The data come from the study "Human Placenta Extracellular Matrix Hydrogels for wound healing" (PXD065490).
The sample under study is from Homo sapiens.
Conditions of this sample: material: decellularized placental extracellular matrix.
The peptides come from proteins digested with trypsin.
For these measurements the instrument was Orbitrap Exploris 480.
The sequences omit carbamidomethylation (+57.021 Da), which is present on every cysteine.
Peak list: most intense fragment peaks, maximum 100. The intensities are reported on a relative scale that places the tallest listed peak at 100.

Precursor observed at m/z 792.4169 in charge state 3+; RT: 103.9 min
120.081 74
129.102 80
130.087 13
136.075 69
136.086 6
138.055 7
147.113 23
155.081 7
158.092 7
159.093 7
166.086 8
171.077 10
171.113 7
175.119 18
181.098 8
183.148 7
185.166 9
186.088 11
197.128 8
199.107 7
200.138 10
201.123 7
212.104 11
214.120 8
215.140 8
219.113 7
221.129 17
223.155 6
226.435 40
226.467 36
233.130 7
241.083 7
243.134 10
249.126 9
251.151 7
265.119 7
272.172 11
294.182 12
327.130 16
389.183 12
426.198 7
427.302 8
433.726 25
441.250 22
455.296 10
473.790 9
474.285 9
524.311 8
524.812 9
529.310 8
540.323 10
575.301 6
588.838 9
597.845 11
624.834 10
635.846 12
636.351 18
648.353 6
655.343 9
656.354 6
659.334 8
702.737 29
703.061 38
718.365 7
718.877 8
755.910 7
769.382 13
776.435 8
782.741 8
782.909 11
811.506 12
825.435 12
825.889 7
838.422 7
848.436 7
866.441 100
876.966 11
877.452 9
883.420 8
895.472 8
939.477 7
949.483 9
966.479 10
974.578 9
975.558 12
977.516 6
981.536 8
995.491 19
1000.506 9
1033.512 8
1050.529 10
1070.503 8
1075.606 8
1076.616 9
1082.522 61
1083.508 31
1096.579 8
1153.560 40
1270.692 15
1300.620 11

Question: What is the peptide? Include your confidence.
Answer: KVNIKEVYTFASEPNDVFFK (secure, 99%)

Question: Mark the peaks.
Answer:
  120.081 F immonium
  129.102 y1-H2O
  130.087 y1-NH3
  136.075 Y immonium
  147.113 y1
  221.129 y3^2+
  294.182 y2
  327.130 PND internal
  426.198 PNDV internal
  427.302 a4
  433.726 y7^2+
  441.250 y3
  455.296 b4
  529.310 b9-H2O^2+
  540.323 y4
  655.343 y5
  769.382 y6
  811.506 b7
  848.436 y7-H2O
  866.441 y7
  974.578 b8
  995.491 y8
  1075.606 b9
  1076.616 b9 isotope
  1082.522 y9
  1153.560 y10
  1300.620 y11

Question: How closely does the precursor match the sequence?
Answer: From the calculated m/z, 792.4142, an error of +3.4 ppm follows.

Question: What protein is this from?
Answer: Collagen alpha-3(VI) chain (COL6A3, P12111), residues 2777 to 2796.

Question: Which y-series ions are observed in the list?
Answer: y1, y2, y3, y4, y5, y6, y7, y8, y9, y10 and y11.

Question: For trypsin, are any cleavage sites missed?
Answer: Yes: after K1 and K5 (2 in all).